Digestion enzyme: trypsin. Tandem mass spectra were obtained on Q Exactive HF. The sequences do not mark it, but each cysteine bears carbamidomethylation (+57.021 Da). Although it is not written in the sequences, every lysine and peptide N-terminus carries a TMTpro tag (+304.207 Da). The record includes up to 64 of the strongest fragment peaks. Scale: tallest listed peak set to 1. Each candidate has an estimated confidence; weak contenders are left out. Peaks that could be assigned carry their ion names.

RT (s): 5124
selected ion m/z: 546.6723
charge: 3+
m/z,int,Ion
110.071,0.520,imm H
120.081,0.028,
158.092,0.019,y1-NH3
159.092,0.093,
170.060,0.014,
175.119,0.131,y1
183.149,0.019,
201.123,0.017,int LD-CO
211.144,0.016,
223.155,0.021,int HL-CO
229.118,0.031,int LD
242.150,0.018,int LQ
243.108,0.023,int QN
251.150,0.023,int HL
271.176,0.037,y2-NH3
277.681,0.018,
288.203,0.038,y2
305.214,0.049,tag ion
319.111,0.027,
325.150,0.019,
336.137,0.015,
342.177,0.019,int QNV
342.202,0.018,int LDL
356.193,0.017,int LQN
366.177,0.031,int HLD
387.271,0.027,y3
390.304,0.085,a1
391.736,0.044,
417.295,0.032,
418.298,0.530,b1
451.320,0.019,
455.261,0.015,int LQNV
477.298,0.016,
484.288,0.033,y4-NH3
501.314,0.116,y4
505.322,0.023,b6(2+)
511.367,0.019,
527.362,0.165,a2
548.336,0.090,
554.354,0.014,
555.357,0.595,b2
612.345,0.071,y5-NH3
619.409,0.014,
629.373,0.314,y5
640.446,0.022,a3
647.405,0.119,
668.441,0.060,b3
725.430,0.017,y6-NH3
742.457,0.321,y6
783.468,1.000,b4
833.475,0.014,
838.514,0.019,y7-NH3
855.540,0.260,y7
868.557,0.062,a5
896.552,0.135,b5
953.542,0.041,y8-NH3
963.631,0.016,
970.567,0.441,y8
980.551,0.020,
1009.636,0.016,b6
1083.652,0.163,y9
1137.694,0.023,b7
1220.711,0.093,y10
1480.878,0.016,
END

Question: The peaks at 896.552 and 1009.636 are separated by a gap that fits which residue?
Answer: The match is leucine or isoleucine (L/I): gap 113.084, residue mass 113.084.

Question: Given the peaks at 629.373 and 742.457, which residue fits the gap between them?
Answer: Taking the difference yields 113.084, in agreement with leucine or isoleucine (L/I), residue mass 113.084.

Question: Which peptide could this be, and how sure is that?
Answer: LHLDLLQNVLR
Certainty: very strong

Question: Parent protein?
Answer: Multidrug resistance-associated protein 1 (Abcc1, Q8CG09), residues 1049 to 1059 (not unique: other genes encoding it, 2).

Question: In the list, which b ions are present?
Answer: b1, b2, b3, b4, b5, b6 and b7.